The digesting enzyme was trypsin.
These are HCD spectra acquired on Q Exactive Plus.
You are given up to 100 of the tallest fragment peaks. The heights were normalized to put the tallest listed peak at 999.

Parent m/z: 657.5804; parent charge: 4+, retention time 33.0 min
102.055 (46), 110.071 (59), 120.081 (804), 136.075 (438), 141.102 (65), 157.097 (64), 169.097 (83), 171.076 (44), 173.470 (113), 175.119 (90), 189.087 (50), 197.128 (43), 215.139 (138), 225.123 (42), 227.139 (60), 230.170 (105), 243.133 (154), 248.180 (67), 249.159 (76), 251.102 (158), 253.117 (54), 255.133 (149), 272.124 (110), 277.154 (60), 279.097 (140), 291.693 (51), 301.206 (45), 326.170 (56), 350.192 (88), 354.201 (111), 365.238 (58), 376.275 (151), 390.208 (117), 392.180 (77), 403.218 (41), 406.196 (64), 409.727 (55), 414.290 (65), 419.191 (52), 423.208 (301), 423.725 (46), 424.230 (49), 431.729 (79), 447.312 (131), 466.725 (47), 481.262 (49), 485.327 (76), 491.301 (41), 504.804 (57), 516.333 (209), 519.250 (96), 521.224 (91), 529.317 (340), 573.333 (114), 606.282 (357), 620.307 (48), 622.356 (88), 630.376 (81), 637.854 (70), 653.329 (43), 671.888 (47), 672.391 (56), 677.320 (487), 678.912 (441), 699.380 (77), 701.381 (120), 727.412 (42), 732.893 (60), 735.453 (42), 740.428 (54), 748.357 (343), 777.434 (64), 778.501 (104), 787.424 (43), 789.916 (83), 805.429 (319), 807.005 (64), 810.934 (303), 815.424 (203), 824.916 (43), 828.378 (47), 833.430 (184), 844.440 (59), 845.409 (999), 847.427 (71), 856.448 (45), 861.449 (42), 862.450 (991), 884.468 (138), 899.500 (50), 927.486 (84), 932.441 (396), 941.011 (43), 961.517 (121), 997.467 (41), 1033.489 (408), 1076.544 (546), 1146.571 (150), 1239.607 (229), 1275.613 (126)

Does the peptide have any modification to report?
Yes, modified as follows: a TMT 6/10/11-plex tag on the N-terminus.

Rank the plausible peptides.
#1 (+229.16)-ALDEFGVDYIELTSPAASEQSR | 0.99

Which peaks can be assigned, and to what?
y1: 175.119
y3: 390.208
y4: 519.250
y5: 606.282
y6: 677.320
y7: 748.357
y8: 845.409
y8^2+: 423.208
y9: 932.441
y9^2+: 466.725
y10: 1033.489
y11: 1146.571
y12: 1275.613
b1: 301.206
b2: 414.290
b3: 529.317
b5: 805.429
b6: 862.450
b7: 961.517
b8: 1076.544
b9: 1239.607
y8-17: 828.378
b5-18: 787.424
b6-18: 844.440
a5: 777.434
p-17^4+: 653.329
internal PA-28: 141.102
internal GV: 157.097
internal PA: 169.097
internal TS-18: 171.076
internal TS: 189.087
internal LT-18: 197.128
internal LT: 215.139
internal IE-18: 225.123
internal IE: 243.133
internal YI-28: 249.159
internal DY-28: 251.102
internal GVD: 272.124
internal YI: 277.154
internal DY: 279.097
internal DYI: 392.180
internal YIE: 406.196
internal FGVD: 419.191
internal DYIE: 521.224
imm E: 102.055
imm F: 120.081
imm Y: 136.075
whole tag: 230.170

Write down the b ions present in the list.
b1, b2, b3, b5, b6, b7, b8 and b9.

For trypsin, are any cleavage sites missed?
None.